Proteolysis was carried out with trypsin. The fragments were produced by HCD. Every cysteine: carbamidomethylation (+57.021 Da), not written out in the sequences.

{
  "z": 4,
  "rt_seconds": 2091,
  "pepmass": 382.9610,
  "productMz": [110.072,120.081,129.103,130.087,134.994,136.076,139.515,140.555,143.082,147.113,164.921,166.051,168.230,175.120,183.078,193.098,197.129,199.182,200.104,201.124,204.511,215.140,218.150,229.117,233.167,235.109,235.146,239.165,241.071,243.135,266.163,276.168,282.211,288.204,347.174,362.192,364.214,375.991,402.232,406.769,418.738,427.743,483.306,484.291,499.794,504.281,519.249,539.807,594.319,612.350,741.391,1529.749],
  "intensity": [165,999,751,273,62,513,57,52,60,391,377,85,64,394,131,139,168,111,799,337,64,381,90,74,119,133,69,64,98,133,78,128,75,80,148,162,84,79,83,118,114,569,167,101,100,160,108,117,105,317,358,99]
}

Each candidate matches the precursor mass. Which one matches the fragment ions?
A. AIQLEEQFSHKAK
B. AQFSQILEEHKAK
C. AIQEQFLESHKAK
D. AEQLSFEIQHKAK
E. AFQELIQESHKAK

Option B: AQFSQILEEHKAK. Counting the matched b and y ions gives 3 for A, 9 for B, 3 for C, 3 for D and 4 for E.

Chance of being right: 99%
Fragment matches: 120.081 = immonium F, 200.104 = b2+, 129.103 = y1-H2O+, 427.743 = y7++, 147.113 = y1+, 215.140 = int. LE-CO, 741.391 = y6+, 201.124 = y2-NH3+, 612.350 = y5+, 130.087 = y1-NH3+, 483.306 = y4+, 110.072 = immonium H, 362.192 = y6-H2O++, 347.174 = b3+, 243.135 = int. LE, 235.109 = int. FS, 183.078 = b2-NH3+, 539.807 = y9-NH3++, 418.738 = y7-H2O++, 484.291 = y8++, 218.150 = y2+, 266.163 = int. HK